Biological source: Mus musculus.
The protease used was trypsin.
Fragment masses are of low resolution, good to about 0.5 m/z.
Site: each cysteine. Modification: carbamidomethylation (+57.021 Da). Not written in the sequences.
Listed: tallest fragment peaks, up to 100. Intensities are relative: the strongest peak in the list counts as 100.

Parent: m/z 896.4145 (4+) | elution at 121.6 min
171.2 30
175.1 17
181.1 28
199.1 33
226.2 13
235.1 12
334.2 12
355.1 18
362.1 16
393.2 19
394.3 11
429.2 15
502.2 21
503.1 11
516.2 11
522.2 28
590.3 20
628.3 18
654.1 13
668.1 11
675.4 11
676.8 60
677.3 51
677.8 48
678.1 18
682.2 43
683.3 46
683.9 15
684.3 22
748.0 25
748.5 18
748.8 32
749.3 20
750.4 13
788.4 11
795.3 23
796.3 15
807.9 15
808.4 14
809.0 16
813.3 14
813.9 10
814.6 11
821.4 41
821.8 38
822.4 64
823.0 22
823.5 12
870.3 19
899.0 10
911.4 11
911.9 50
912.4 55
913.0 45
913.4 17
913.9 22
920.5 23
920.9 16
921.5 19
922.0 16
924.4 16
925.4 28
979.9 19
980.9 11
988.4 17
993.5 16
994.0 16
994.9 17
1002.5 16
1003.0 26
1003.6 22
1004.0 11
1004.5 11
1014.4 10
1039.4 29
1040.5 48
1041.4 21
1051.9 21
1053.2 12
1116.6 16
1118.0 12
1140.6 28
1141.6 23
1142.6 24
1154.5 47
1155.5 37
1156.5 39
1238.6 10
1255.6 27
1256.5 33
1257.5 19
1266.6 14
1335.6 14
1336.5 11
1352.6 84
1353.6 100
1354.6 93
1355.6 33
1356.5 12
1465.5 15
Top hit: KLCMAALSHQPQEFPTYVEPTN[+0.9840]DEICEAFR, strong
Modified residues: deamidation on N22
Formula: C156H236N40O51S3
Error: +0.7 ppm
Backbone bonds with an ion: 18 of 29
From protein: Vitamin D-binding protein (Gc, P21614)
Location: 120-149
Observed mass: 3581.629 Da
Interpreted peaks:
m/z 1352.6: y11
m/z 676.8: y11²⁺
m/z 1154.5: y9
m/z 683.3: b12²⁺
m/z 682.2: y5
m/z 821.4: b14²⁺
m/z 1155.5: y9 13C
m/z 1039.4: y8
m/z 522.2: y4
m/z 1140.6: b10
m/z 1255.6: y10
m/z 748.0: b13²⁺
m/z 795.3: y6
m/z 1141.6: b10 13C
m/z 920.5: b16²⁺
m/z 393.2: y3
m/z 628.3: y10²⁺
m/z 175.1: y1
m/z 1002.5: b17²⁺
m/z 924.4: y7
m/z 796.3: y6 13C
m/z 1335.6: y11-NH3
m/z 675.4: b6
m/z 1336.5: y11-NH3 13C
m/z 788.4: b7
m/z 911.4: b16-H2O²⁺
m/z 516.2: b4-NH3